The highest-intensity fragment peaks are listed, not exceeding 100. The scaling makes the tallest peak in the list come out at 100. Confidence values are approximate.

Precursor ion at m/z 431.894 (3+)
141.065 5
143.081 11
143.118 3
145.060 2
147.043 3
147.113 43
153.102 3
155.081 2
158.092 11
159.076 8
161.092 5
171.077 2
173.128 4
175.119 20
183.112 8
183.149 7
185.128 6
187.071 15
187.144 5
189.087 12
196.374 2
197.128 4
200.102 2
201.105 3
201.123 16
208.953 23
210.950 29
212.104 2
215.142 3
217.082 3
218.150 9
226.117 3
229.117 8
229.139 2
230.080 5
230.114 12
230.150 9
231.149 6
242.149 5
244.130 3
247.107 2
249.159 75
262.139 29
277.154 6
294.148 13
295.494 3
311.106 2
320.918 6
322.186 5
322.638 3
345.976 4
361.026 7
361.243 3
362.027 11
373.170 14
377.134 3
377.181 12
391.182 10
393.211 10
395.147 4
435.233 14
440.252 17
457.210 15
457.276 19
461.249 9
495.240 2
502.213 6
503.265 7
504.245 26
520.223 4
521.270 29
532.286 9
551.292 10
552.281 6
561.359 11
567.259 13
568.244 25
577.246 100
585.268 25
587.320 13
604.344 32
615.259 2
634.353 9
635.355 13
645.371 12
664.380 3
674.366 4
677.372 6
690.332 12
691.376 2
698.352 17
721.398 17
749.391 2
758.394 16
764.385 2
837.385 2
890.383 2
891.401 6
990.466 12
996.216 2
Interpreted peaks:
y1+: 147.11
y2+: 262.14
y3+: 391.18
y4+: 520.22
y5+: 577.25
y6+: 690.33
b4+: 457.28
b4++: 229.14
b5+: 604.34
y2-H2O+: 244.13
y3-H2O+: 373.17
y4-H2O+: 502.21
b4-NH3+: 440.25
b5-NH3+: 587.32
int(TQF): 377.18
ID: KVTQFLGEEDK
Chance of being right: 99%
Next best: nothing close
Monoisotopic mass: 1292.6612 Da
Intensity explained: 29%
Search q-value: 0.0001
Protein: RRM domain-containing protein (rbm-25, H2L2D0)
Protein positions: 643-653
Organism: Caenorhabditis elegans
Residues the ladder does not order: K1-Q4

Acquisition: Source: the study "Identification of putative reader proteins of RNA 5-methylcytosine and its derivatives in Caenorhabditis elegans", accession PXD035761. Source species: Caenorhabditis elegans. Sample conditions: material: whole worm lysate, RNA bait pulldown; time: gravid adult; medium: NGM plates with E. coli HB101. The sample was digested using trypsin. Mass spectrometer used: Q Exactive. Processing: isotope clusters collapsed and converted to charge 1; other peaks left as measured.